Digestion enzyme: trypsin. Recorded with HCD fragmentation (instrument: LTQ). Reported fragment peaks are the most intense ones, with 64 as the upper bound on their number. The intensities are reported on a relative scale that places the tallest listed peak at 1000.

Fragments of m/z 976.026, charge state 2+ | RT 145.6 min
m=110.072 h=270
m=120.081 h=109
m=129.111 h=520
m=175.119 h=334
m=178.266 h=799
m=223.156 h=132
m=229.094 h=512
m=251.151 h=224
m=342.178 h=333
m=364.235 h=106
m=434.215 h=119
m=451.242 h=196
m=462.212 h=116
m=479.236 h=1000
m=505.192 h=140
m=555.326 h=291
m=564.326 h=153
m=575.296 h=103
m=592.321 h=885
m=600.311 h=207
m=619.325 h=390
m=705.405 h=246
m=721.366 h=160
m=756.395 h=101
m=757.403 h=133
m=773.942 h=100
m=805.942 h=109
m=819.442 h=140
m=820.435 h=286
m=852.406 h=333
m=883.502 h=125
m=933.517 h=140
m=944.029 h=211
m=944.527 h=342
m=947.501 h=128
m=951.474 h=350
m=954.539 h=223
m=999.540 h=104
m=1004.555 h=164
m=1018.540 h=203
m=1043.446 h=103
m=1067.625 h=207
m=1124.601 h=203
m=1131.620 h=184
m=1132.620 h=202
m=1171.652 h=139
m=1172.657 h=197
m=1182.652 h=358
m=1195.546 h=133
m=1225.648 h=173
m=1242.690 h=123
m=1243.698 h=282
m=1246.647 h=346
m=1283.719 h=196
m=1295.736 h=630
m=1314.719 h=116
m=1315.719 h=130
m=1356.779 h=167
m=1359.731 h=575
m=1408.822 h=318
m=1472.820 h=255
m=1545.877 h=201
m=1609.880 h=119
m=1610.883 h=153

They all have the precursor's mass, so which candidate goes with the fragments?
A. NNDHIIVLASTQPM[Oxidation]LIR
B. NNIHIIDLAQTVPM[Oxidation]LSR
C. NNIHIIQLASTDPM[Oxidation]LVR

B, sequence NNIHIIDLAQTVPM[Oxidation]LSR.

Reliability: 0.99
Fragment assignments: immonium H = 110.072, y1 = 175.119, internal-IH-28 = 223.156, b2 = 229.094, internal-IH = 251.151, b3 = 342.178, internal-IHI = 364.235, a4 = 451.242, b4-17 = 462.212, b4 = 479.236, y5-64 = 555.326, a5 = 564.326, b5-17 = 575.296, b5 = 592.321, y5 = 619.325, b6 = 705.405, y7 = 819.442, b7 = 820.435, y8-64 = 883.502, b8 = 933.517, prec-64(2+) = 944.029, prec-64(2+)+i = 944.527, y8 = 947.501, y9-64 = 954.539, b9 = 1004.555, y9 = 1018.540, y10-64 = 1067.625, y10 = 1131.620, b10 = 1132.620, y11-64 = 1182.652, y11 = 1246.647, y12-64 = 1295.736, b12-18 = 1314.719, b12-18+i = 1315.719, y12 = 1359.731, y13-64 = 1408.822, y13 = 1472.820, y14-64 = 1545.877, y14 = 1609.880, y14+i = 1610.883